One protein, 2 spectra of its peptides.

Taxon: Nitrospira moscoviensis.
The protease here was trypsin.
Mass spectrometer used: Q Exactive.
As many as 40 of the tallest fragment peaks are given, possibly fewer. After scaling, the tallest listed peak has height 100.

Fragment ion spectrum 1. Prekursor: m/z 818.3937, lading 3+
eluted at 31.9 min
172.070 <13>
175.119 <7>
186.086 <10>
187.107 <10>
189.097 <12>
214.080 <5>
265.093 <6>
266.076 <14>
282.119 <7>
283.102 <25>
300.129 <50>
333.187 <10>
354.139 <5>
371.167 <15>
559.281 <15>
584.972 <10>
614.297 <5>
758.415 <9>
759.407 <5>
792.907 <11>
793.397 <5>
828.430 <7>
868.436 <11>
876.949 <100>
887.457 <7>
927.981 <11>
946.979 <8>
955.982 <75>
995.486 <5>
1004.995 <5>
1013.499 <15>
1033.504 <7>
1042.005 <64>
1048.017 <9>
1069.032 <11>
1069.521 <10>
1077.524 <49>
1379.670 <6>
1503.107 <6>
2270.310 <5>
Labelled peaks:
mz,ion
175.119,y1+ +R
333.187,y3+ +AS
559.281,y5+ +PE
758.415,y7+ +AK
887.457,y8+ +E
792.907,y15++
828.430,y16++ +A
876.949,y17++ +P
955.982,y19++ +GT
1013.499,y20++ +D
1042.005,y21++ +G
1077.524,y22++ +A
172.070,b2+ +NG
300.129,b3+ +Q
371.167,b4+ +A
868.436,y17-NH3++
946.979,y19-H2O++
1004.995,y20-NH3++
1033.504,y21-NH3++
282.119,b3-H2O+
283.102,b3-NH3+
354.139,b4-NH3+
186.086,int GQ
Putative IDs:
* NGQAGDGTPAGAANRVEEAKPEASR - 0.99

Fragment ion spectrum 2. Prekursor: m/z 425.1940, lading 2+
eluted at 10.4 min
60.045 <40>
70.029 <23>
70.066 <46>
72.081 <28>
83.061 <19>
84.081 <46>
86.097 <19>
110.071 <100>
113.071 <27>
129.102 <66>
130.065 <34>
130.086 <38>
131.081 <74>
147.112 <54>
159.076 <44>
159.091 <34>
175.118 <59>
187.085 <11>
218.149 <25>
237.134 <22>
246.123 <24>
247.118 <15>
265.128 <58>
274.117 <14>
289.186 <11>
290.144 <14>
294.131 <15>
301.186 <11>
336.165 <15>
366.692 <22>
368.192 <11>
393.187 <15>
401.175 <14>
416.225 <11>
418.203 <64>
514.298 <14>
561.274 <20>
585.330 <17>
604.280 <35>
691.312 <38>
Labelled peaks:
mz,ion
175.118,y1+ +R
290.144,y2+ +D
418.203,y3+ +Q
604.280,y4+ +W
691.312,y5+ +S
159.076,b2+ +AS
401.175,y3-NH3+
294.131,y4-NH3++
131.081,a2+
60.045,imm S
159.091,imm W
Putative IDs:
* ASSWQDR - 0.99

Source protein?
RND efflux system, membrane fusion protein (NITMOv2_0024, A0A0K2G6A9).

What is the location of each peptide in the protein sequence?
ASSWQDR (343-349), NGQAGDGTPAGAANRVEEAKPEASR (388-412).

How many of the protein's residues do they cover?
Coverage: 32 of 415 residues, 8%.